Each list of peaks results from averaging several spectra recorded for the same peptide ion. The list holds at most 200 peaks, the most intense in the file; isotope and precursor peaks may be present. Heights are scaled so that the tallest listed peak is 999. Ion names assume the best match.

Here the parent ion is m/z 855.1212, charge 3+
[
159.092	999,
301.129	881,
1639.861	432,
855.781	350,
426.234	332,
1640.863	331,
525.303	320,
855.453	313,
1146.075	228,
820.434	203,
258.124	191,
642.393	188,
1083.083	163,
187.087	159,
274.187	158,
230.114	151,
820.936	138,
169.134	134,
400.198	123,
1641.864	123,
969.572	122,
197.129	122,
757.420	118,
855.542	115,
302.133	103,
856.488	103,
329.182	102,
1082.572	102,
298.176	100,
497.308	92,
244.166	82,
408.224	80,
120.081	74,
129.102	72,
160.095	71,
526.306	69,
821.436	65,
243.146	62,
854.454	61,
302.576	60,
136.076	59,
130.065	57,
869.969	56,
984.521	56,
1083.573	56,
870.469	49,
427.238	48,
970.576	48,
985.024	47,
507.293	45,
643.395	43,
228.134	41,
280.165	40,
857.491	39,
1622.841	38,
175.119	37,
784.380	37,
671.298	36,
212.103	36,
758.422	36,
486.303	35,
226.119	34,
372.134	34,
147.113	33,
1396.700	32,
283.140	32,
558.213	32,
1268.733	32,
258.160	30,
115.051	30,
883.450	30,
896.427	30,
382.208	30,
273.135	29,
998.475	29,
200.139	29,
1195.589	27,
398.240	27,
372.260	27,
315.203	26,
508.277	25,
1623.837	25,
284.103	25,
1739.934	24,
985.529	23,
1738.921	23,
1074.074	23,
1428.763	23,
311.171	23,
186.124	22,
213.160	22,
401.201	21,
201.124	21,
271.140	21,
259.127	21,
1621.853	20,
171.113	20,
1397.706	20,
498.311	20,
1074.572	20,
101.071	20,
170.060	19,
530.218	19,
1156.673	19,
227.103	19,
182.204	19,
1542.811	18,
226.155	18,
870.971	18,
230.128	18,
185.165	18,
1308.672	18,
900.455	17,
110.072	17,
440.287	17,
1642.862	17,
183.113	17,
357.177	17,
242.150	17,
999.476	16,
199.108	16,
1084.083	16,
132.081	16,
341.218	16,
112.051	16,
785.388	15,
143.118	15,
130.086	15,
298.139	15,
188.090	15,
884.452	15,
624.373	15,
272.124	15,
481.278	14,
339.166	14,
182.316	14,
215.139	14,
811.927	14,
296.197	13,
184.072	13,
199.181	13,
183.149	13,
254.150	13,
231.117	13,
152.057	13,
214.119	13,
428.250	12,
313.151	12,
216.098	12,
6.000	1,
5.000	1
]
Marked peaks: 147.11 -> y1 +K, 244.17 -> y2 +P, 372.26 -> y3 +K, 486.30 -> y4 +N, 642.39 -> y6 +GV, 757.42 -> y7 +D, 969.57 -> y9 +LV, 1268.73 -> y11 +WL, 1428.76 -> y12 +C(+57.02), 1542.81 -> y13 +N, 1639.86 -> y14 +P, 820.43 -> y14++, 1738.92 -> y15 +V, 869.97 -> y15++, 984.52 -> y17++ +TQ, 115.05 -> b1 +(+43.01)-A, 301.13 -> b2 +W, 400.20 -> b3 +V, 129.10 -> y1-H2O, 130.09 -> y1-NH3, 226.16 -> y2-H2O, 1621.85 -> y14-H2O, 1622.84 -> y14-NH3, 811.93 -> y14-NH3++, 1074.07 -> y19-NH3++, 273.14 -> a2, 169.13 -> VP-CO internal, 183.11 -> VT-H2O internal, 185.17 -> LV-CO internal, 186.12 -> VN-CO internal, 197.13 -> VP internal, 200.14 -> QV-CO internal, 201.12 -> VT internal, 212.10 -> PN internal, 213.16 -> LV internal, 214.12 -> VN internal, 228.13 -> QV internal, 230.11 -> TQ internal, 243.15 -> NK internal, 271.14 -> GVN internal, 272.12 -> VDG internal, 280.17 -> PVT-H2O internal, 296.20 -> VPV internal, 298.18 -> PVT internal, 311.17 -> VPN internal, 329.18 -> VTQ internal, 372.13 -> PNC(+57.02) internal, 426.23 -> PVTQ internal, 428.25 -> VTQV internal, 525.30 -> PVTQV internal, 558.21 -> PNC(+57.02)W internal, 671.30 -> PNC(+57.02)WL internal, 784.38 -> PNC(+57.02)WLL internal, 101.07 -> Q immonium, 159.09 -> W immonium, 160.10 -> W immonium isotope, 231.12 -> TQ internal isotope, 302.13 -> b2 isotope, 401.20 -> b3 isotope, 427.24 -> PVTQ internal isotope, 526.31 -> PVTQV internal isotope, 643.40 -> y6 isotope, 758.42 -> y7 isotope, 785.39 -> PNC(+57.02)WLL internal isotope, 820.94 -> y14++ isotope, 821.44 -> y14++ 2nd isotope, 870.47 -> y15++ isotope, 870.97 -> y15++ 2nd isotope, 970.58 -> y9 isotope, 985.02 -> y17++ isotope, 985.53 -> y17++ 2nd isotope, 1074.57 -> y19-NH3++ isotope, 1623.84 -> y14-NH3 isotope, 1640.86 -> y14 isotope, 1641.86 -> y14 2nd isotope, 1642.86 -> y14 3rd isotope, 1739.93 -> y15 isotope
ID: (+43.01)-AWVPVTQVPNC(+57.02)WLLVDGVNKPK
Certainty: secure
Not ruled out: none
Matched intensity: 66%; From protein: Xaa-Pro dipeptidase (pepQ, P21165); Protein positions: 58-79; Taxon: Escherichia coli; Order not fixed by the main ion series: P4-V5, T6-Q7, W12-L13, L14-V15, G17-V18

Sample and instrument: This one is from Escherichia coli. Fragmentation technique: HCD.